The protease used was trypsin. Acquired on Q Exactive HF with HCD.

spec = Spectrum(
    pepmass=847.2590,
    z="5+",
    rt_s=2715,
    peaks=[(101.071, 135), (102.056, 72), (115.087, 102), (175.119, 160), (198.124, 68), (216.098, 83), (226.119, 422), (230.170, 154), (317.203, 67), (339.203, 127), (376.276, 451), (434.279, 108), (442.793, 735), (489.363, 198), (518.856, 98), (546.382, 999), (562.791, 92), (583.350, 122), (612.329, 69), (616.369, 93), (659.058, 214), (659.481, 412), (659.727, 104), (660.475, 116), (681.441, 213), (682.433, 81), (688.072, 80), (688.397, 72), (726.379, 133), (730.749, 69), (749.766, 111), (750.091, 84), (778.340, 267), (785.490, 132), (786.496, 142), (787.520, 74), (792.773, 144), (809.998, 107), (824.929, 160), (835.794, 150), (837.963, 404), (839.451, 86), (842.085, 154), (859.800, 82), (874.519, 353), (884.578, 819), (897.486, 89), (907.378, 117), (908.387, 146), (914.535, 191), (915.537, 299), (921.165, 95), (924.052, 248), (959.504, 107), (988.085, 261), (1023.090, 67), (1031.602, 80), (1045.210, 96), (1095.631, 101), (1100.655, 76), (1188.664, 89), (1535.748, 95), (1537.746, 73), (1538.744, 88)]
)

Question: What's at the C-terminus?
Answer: K = lysine.

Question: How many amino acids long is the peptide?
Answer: Residues: 32.

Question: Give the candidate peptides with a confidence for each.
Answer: (tmt)-RK(tmt)PPVPLDWAEVQSQGEEANADQQSEPQLGLK(tmt)
Confidence in the match: 0.99

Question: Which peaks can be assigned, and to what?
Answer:
y1 +K(tmt) 376.276
y2 +L 489.363
y3 +G 546.382
y5 +QL 787.520
y6 +P 884.578
y6 2+ 442.793
y8 +SE 1100.655
b5 2+ 518.856
b8 2+ +PLD 681.441
b10 2+ +WA 809.998
b11 2+ +E 874.519
b11 3+ 583.350
b12 2+ +V 924.052
b12 3+ 616.369
b13 2+ +Q 988.085
b13 3+ 659.058
b14 2+ +S 1031.602
b14 3+ 688.072
b15 2+ +Q 1095.631
b15 3+ 730.749
b16 3+ +G 749.766
b17 2+ +E 1188.664
b17 3+ 792.773
b18 3+ +E 835.794
b20 3+ +AN 897.486
b21 3+ +A 921.165
b22 3+ +D 959.504
y6-NH3 2+ 434.279
b12-NH3 2+ 915.537
b14-NH3 2+ 1023.090
internal PQ-CO 198.124
internal QS 216.098
internal PQ 226.119
internal PQL 339.203
Q immonium 101.071
E immonium 102.056
whole tag 230.170
Probable second peptide in the scan: (tmt)-SC(cam)WDEPLSITVR, 2+, precursor 846.44. Ions: y1 175.119, b4 778.340, y7 785.490, b5 907.378, y8 914.535